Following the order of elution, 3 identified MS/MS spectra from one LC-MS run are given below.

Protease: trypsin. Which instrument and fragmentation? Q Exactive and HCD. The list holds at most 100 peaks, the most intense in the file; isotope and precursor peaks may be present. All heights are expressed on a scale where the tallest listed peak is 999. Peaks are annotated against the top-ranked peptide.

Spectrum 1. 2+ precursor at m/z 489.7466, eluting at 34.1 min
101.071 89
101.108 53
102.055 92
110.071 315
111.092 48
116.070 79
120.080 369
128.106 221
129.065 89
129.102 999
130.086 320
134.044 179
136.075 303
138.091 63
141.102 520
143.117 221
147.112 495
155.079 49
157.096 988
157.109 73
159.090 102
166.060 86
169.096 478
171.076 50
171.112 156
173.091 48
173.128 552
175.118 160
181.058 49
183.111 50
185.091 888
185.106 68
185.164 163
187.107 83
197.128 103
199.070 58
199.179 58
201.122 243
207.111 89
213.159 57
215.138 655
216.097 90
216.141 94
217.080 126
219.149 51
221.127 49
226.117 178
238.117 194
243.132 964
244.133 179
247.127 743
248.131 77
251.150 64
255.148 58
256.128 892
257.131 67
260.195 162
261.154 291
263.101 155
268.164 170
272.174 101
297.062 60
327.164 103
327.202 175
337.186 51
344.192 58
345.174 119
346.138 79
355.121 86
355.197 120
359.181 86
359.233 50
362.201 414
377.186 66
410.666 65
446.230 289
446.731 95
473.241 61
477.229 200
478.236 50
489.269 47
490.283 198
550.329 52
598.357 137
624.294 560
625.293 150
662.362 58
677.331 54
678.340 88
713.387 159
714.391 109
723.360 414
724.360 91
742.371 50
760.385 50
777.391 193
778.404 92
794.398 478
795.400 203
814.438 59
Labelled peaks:
| m/z | ion |
|---|---|
| 147.11 | y1 +K |
| 261.15 | y2 +N |
| 362.20 | y3 +T |
| 477.23 | y4 +D |
| 624.29 | y5 +F |
| 723.36 | y6 +V |
| 794.40 | y7 +A |
| 446.23 | y8^2 +P |
| 185.09 | b2 +SP |
| 256.13 | b3 +A |
| 355.20 | b4 +V |
| 129.10 | y1-H2O |
| 130.09 | y1-NH3 |
| 344.19 | y3-H2O |
| 345.17 | y3-NH3 |
| 238.12 | b3-H2O |
| 337.19 | b4-H2O |
| 157.10 | a2 |
| 327.20 | a4 |
| 268.16 | internal-PAV |
| 101.11 | imm. K |
| 120.08 | imm. F |
| 257.13 | b3+i |
| 446.73 | y8^2+i |
| 478.24 | y4+i |
| 625.29 | y5+i |
| 724.36 | y6+i |
| 795.40 | y7+i |
Putative peptide: SPAVFDTNK, confident
Formula: C43H67N11O15

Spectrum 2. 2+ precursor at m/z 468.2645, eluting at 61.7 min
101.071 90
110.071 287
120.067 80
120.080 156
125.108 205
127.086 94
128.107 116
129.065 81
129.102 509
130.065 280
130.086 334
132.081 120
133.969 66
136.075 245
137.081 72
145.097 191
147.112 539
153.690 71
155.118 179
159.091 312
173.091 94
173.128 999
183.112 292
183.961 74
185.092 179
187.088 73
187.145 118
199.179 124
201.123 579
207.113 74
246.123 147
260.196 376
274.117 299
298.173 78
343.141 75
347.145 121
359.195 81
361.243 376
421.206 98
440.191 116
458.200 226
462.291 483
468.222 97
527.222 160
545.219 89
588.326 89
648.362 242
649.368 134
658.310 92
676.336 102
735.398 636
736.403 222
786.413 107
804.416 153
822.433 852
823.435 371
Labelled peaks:
| m/z | ion |
|---|---|
| 147.11 | y1 +K |
| 260.20 | y2 +L |
| 361.24 | y3 +T |
| 462.29 | y4 +T |
| 735.40 | y6 +SW |
| 822.43 | y7 +S |
| 201.12 | b2 +LS |
| 129.10 | y1-H2O |
| 130.09 | y1-NH3 |
| 359.20 | y6-H2O^2 |
| 804.42 | y7-H2O |
| 183.11 | b2-H2O |
| 173.13 | a2 |
| 246.12 | internal-SW-CO |
| 274.12 | internal-SW |
| 159.09 | imm. W |
| 736.40 | y6+i |
| 823.44 | y7+i |
Putative peptide: LSSWTTLK, confident
Formula: C43H70N10O13

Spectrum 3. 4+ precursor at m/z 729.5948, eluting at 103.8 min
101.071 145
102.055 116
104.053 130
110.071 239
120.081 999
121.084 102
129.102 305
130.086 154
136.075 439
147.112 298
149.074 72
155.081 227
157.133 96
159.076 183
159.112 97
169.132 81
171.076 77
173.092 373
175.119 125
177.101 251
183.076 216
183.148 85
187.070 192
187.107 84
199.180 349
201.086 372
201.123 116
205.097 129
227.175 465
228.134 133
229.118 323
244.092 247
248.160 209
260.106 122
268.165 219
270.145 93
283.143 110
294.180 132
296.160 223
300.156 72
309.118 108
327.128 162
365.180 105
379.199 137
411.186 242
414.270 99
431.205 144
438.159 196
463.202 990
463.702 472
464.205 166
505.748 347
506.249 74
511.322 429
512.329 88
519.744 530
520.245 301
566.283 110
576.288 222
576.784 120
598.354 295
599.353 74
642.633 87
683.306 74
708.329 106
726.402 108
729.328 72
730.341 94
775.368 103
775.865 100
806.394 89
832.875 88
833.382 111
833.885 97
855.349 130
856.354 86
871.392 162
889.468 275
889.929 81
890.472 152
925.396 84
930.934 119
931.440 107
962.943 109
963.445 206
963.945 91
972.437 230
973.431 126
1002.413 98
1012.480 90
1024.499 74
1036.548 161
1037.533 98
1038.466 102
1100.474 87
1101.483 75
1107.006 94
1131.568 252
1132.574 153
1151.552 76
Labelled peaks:
| m/z | ion |
|---|---|
| 147.11 | y1 +K |
| 248.16 | y2 +T |
| 379.20 | y3 +M |
| 806.39 | y7 |
| 1131.57 | y10 +PID |
| 566.28 | y10^2 |
| 775.37 | y14^2 |
| 832.88 | y15^2 +D |
| 962.94 | y17^2 +M(+15.99)I |
| 1012.48 | y18^2 +V |
| 201.09 | b2 +EA |
| 129.10 | y1-H2O |
| 130.09 | y1-NH3 |
| 183.08 | b2-H2O |
| 296.16 | b3-H2O |
| 411.19 | b4-H2O |
| 102.06 | a1 |
| 173.09 | a2 |
| 244.09 | internal-DAG |
| 300.16 | internal-AID |
| 104.05 | imm. M |
| 110.07 | imm. H |
| 120.08 | imm. F |
| 121.08 | imm. F+i |
| 775.87 | y14^2+i |
| 833.38 | y15^2+i |
| 833.89 | y15^2+2i |
| 963.45 | y17^2+i |
| 963.95 | y17^2+2i |
| 1132.57 | y10+i |
Putative peptide: EAIDAGFTSVM(+15.99)IDGSHHPIDENIAMTK, probable
Formula: C124H195N33O44S2